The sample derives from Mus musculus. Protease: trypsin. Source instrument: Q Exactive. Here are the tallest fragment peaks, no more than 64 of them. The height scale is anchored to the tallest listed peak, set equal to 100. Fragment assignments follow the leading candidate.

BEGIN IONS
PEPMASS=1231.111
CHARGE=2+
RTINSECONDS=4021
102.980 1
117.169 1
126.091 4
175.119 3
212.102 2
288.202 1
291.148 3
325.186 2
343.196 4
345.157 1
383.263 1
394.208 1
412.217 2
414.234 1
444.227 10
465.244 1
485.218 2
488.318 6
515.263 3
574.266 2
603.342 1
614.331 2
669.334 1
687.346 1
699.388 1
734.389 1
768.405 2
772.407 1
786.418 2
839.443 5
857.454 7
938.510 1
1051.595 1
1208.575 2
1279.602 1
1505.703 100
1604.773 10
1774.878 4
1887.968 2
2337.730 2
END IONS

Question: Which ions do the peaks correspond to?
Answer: {"y1": 175.119, "y2": 288.202, "y4": 488.318, "y5": 603.342, "y6": 734.389, "y10": 1208.575, "y11": 1279.602, "y13": 1505.703, "y14": 1604.773, "y15": 1774.878, "y16": 1887.968, "b4": 343.196, "b5": 414.234, "b6": 574.266, "b7": 687.346, "b8": 857.454, "b3-18": 212.102, "b4-18": 325.186, "b7-18": 669.334, "b8-18": 839.443, "b9-18": 938.510, "int(LAC[Carbamidomethyl])": 345.157, "int(LK[Acetyl]V)": 383.263, "int(C[Carbamidomethyl]LK[Acetyl])": 444.227, "int(AC[Carbamidomethyl]LK[Acetyl])": 515.263, "imm. K(ac)-17": 126.091}

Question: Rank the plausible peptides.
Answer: ASALAC[Carbamidomethyl]LK[Acetyl]VPEANSSWMDTVIR
Confidence: 99%

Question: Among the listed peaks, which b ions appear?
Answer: b4, b5, b6, b7 and b8.